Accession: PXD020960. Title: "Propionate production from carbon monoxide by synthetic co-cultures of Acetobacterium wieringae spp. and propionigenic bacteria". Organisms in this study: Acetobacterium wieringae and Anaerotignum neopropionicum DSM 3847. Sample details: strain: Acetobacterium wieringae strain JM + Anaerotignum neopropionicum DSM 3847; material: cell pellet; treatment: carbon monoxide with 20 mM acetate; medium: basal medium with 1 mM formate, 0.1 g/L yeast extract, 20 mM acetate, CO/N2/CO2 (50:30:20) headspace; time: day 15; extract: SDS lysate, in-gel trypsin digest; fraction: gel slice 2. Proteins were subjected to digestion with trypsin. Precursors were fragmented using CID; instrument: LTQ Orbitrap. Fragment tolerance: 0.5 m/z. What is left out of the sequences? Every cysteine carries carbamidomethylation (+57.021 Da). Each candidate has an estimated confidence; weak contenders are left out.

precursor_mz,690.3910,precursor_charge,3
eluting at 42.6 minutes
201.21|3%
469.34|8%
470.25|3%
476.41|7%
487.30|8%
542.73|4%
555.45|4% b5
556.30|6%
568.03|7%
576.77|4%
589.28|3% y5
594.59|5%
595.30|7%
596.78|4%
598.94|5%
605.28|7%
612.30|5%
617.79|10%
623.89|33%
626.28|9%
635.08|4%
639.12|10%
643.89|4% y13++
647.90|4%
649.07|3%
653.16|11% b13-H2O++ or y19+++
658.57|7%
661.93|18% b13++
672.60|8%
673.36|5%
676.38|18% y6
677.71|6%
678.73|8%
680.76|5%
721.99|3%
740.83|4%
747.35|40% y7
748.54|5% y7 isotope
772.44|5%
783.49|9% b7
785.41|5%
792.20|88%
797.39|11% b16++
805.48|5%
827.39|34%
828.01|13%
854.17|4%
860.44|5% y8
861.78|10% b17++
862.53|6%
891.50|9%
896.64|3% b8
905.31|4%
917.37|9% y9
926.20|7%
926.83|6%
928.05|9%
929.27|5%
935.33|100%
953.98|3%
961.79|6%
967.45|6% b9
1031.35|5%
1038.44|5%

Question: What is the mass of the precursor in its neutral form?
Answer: M = (m/z − 1.00728) × 3 = 2068.151 Da.

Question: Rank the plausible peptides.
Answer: IAKIEEVLAANGIASLEEAK - 0.99

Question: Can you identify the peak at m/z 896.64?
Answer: m/z 896.64 is due to b8, that is, the first 8 residues (IAKIEEVL), charge 1+.